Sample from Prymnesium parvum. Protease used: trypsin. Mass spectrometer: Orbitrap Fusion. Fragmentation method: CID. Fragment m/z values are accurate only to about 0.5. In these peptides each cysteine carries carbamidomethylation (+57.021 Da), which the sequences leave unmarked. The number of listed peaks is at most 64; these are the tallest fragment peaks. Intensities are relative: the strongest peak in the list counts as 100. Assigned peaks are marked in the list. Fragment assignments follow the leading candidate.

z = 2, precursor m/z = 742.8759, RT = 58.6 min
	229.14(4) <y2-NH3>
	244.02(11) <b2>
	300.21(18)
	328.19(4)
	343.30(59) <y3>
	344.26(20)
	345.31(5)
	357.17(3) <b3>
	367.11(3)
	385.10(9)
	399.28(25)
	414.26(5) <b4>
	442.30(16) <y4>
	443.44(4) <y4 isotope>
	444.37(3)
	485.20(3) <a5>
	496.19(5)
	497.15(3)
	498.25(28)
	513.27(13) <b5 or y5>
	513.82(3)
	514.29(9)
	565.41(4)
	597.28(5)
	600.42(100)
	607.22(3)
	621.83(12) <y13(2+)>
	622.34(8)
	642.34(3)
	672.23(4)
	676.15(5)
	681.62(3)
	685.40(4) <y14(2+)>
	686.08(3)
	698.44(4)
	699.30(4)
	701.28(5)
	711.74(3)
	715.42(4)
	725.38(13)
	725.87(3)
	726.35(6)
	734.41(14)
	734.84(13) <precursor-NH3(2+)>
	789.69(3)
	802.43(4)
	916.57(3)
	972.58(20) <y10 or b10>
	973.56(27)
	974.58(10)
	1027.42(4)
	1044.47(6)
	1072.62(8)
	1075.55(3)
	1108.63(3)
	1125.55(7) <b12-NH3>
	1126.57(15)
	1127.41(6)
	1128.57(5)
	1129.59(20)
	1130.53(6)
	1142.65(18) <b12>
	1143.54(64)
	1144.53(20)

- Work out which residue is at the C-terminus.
  K = lysine.

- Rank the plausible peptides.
  DQIGVGNCGAAVPVK, probability 99%

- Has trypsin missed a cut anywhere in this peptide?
  None present.